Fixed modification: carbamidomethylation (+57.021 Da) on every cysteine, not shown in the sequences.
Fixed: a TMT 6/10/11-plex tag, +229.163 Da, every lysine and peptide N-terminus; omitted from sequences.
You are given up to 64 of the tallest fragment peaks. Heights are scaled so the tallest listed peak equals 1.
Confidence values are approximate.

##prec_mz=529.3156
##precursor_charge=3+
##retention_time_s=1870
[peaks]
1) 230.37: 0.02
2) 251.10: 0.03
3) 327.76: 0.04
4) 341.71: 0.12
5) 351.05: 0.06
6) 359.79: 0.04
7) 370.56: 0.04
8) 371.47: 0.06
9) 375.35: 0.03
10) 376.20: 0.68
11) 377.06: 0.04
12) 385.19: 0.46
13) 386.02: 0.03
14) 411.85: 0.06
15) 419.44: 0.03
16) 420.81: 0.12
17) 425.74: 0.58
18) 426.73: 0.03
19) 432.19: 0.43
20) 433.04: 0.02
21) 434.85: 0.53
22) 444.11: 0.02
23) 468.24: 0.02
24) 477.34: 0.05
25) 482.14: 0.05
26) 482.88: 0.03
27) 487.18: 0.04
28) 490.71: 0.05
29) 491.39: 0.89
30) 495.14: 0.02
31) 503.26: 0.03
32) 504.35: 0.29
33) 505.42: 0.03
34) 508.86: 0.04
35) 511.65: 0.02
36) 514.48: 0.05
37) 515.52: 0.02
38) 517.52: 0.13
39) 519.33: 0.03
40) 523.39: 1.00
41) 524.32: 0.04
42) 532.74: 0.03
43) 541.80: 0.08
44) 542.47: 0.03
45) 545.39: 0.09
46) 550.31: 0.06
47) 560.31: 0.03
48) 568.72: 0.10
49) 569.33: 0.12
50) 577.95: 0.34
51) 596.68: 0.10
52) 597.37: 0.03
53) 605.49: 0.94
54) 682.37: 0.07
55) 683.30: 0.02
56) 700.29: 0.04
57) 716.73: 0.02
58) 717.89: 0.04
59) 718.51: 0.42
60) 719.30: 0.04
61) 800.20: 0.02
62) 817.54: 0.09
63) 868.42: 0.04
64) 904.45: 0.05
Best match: SDLHSVLTQK
ID confidence: very strong, 99%
PTMs: only the fixed ones; Molecular formula: C64[13C]8H122N16[15N]2O21; Precursor mass error: +0.5 ppm; Explained intensity: 80%; Organism: Mus musculus; Measured neutral mass: 1584.925 Da; Stretches of unproven order: S1-D2
Matched peaks:
341.71	b(4) 2+
376.20	y(1)
377.06	y(1) isotope
385.19	b(5) 2+
425.74	b(6)-H2O 2+
432.19	b(2)
433.04	b(2) isotope
434.85	b(6) 2+
491.39	b(7) 2+
504.35	y(2)
505.42	y(2) isotope
523.39	p-H2O 3+
541.80	b(8) 2+
545.39	b(3)
569.33	y(8)-NH3 2+ or y(8)-H2O 2+
577.95	y(8) 2+
605.49	y(3)
682.37	b(4)
683.30	b(4) isotope
718.51	y(4)
817.54	y(5)
868.42	b(6)

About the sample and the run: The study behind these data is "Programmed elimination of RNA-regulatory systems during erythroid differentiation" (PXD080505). Species listed for the study: Homo sapiens and Mus musculus. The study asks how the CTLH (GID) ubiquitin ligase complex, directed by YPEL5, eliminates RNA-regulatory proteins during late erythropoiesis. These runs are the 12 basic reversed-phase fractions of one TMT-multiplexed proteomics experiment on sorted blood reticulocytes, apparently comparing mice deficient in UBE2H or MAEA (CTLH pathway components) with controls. Conditions of this sample: material: sorted blood reticulocytes; method: TMT multiplexed, SPS-MS3 with FAIMS; fraction: BPRP fraction 11. The sample was digested using trypsin. MS/MS fragmentation: CID. Low-resolution MS/MS; allow 0.5 m/z on fragment masses.